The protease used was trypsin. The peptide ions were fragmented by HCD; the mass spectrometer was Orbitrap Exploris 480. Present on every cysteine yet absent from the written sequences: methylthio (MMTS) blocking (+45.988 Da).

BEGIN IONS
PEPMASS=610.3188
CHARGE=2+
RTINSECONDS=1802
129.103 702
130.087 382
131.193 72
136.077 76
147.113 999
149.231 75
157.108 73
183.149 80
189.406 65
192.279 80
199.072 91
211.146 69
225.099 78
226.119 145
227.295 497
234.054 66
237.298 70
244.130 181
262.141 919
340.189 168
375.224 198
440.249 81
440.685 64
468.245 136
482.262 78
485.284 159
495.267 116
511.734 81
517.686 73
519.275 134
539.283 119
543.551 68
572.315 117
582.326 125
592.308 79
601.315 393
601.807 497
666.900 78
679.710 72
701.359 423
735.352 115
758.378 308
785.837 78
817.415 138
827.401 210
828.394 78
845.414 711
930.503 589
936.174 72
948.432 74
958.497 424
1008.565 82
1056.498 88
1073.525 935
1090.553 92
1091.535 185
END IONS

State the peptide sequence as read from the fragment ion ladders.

Precursor at m/z 610.3188 and 2+, hence neutral mass 1218.623 Da.

y series | from C-terminus | start H2O + H+ (19.018):
y1 147.113: +128.095 = K
y2 262.141: +115.028 = D
y3 375.224: +113.083 = L/I
y5 519.275: +144.051 = a gap that fits G + S (order open)
y7 735.352: +216.077 = a gap that fits D + T, or E + S (order open)
Mass difference, last y ion to MH+: 484.28 = a gap that this step does not resolve

b series read N-terminus first; origin at a proton (1.007):
b? 485.284: +484.277 = a gap that this step does not resolve
b? 572.315: +87.031 = S
b? 701.359: +129.044 = E
b? 758.378: +57.019 = G
b? 845.414: +87.036 = S
b? 958.497: +113.083 = L/I
b? 1073.525: +115.028 = D
MH+ less water exceeds the last b ion by 128.09, corresponding to K

Reading, N- to C-terminus: [gap 484.277]SEGSLDK (unresolved stretches are given as masses). Any L could be I.

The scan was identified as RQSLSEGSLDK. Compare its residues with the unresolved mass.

Gap 484.277 -> RQSL (484.276)
Whole peptide: calculated 1218.620 Da, measured 1218.623.

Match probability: 99%
Peak labels: y1-H2O 129.103, y1-NH3 130.087, y1 147.113, y2-H2O 244.130, y2 262.141, y3 375.224, b4 485.284, y5 519.275, b5 572.315, prec-H2O++ 601.315, prec-NH3++ 601.807, b6 701.359, y7 735.352, b7 758.378, a8 817.415, b8-H2O 827.401, b8-NH3 828.394, b8 845.414, a9 930.503, b9 958.497, b10-NH3 1056.498, b10 1073.525